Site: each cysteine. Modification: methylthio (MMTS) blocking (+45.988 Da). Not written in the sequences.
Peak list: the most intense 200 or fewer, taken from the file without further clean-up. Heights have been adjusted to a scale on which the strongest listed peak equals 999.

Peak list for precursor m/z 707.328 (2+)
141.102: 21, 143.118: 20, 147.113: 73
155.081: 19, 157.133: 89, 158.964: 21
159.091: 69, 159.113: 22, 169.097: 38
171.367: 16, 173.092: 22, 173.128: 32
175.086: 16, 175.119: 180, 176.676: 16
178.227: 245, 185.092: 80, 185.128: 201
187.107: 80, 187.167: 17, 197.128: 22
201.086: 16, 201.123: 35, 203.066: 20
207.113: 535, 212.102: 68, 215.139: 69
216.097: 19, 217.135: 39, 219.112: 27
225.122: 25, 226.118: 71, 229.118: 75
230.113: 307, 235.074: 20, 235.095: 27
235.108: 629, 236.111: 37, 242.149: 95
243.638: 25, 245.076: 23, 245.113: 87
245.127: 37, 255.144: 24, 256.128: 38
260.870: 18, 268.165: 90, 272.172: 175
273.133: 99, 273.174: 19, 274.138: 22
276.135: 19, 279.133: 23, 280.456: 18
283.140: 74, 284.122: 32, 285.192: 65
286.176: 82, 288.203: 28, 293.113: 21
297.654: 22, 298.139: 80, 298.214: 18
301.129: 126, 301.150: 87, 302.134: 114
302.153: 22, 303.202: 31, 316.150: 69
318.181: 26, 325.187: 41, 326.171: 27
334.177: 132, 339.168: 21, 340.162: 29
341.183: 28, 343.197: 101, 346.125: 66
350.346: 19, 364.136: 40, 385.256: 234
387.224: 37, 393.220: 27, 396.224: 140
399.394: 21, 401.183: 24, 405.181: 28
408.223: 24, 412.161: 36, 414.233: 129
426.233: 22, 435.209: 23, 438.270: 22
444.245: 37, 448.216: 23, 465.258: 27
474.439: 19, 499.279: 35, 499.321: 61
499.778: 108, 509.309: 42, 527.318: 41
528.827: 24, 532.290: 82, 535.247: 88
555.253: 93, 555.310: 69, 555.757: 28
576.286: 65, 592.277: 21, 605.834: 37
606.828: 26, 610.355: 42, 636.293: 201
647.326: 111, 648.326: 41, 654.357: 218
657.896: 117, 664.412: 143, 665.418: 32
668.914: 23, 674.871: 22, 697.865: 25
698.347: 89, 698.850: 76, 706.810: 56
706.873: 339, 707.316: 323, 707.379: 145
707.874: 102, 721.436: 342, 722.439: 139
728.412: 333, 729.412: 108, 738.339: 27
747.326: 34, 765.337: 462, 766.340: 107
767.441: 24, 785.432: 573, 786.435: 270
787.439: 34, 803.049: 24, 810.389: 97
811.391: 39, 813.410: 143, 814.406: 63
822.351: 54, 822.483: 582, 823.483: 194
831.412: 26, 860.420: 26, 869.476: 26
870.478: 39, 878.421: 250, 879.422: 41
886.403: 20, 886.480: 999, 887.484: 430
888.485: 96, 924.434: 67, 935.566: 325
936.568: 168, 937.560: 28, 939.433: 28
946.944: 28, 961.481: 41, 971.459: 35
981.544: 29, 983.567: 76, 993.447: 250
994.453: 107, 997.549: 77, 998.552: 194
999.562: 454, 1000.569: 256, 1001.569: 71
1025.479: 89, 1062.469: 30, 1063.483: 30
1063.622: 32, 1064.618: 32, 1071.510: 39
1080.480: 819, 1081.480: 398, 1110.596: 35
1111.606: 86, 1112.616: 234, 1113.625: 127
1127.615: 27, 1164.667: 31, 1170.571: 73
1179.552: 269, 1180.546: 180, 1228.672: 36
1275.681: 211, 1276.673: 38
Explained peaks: 175.119 (y1) | 207.113 (a2) | 235.108 (b2) | 236.111 (b2 M+1) | 284.122 (VSD-H2O internal) | 298.139 (SDI-H2O internal) | 302.134 (VSD internal) | 316.150 (SDI internal) | 334.177 (b3) | 448.216 (y4) | 535.247 (y5) | 636.293 (y6) | 747.326 (y7-H2O) | 765.337 (y7) | 766.340 (y7 M+1) | 878.421 (y8) | 879.422 (y8 M+1) | 993.447 (y9) | 994.453 (y9 M+1) | 1062.469 (y10-H2O) | 1080.480 (y10) | 1081.480 (y10 M+1) | 1179.552 (y11) | 1180.546 (y11 M+1)
First choice: SFVSDIETSSGER, 99%
PTMs: none
Formula: C58H92N16O25
Intensity explained: 25%
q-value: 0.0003
Protein's organism: Mus musculus
Specificity: one end was not made by the enzyme

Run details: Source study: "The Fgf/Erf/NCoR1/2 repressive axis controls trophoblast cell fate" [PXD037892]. Sample origin: Mus musculus. Recorded for this sample: strain: TSGFP trophoblast stem cell line; material: trophoblast stem cells; genotype: Tbl1x-3xFlag overexpression; treatment: PD0325901; dose: 3 µM; extract: anti-FLAG co-immunoprecipitation of nuclear extract, on-bead digest; method: Orbitrap Fusion Lumos. Peptides were produced with trypsin as the protease. Tandem mass spectra were obtained by HCD.